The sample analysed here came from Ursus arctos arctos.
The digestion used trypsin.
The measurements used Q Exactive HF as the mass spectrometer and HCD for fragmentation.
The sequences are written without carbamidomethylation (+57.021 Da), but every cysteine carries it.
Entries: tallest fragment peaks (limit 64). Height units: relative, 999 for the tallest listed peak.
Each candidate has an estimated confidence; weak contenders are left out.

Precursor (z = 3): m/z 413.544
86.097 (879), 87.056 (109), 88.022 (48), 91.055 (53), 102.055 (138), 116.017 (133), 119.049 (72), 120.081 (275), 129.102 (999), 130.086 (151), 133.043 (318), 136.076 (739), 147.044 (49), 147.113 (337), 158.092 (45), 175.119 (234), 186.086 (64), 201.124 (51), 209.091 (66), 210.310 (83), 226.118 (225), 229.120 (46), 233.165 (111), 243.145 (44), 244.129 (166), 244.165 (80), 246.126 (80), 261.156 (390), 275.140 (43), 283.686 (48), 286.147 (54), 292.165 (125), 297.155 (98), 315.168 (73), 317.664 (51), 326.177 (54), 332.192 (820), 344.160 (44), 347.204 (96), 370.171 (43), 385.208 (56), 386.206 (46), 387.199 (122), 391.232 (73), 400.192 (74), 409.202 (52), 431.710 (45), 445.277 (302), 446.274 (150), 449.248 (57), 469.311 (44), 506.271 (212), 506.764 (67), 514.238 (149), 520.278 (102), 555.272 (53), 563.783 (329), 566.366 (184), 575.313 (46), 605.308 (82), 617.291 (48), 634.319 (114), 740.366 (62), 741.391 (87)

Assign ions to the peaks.
* 147.11 = y1+
* 261.16 = y2+
* 332.19 = y3+
* 445.28 = y4+
* 605.31 = y5+
* 292.17 = b2+
* 391.23 = b3+
* 520.28 = b4+
* 634.32 = b5+
* 317.66 = b5++
* 129.10 = y1-H2O+
* 130.09 = y1-NH3+
* 243.15 = y2-H2O+
* 244.13 = y2-NH3+
* 315.17 = y3-NH3+
* 275.14 = b2-NH3+
* 617.29 = b5-NH3+
* 158.09 = int AN-CO
* 186.09 = int AN
* 201.12 = int VE-CO
* 229.12 = int VE
* 86.10 = Imm-L/I
* 87.06 = Imm-N
* 102.06 = Imm-E
* 133.04 = Imm-C(cam)
* 136.08 = Imm-Y

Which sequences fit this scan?
YKVENCLANK
Confidence: 99%

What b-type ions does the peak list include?
b2, b3, b4 and b5.

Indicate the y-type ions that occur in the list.
y1, y2, y3, y4 and y5.

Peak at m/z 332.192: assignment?
m/z 332.192, ion y3+, the last 3 residues (ANK), charge 1+.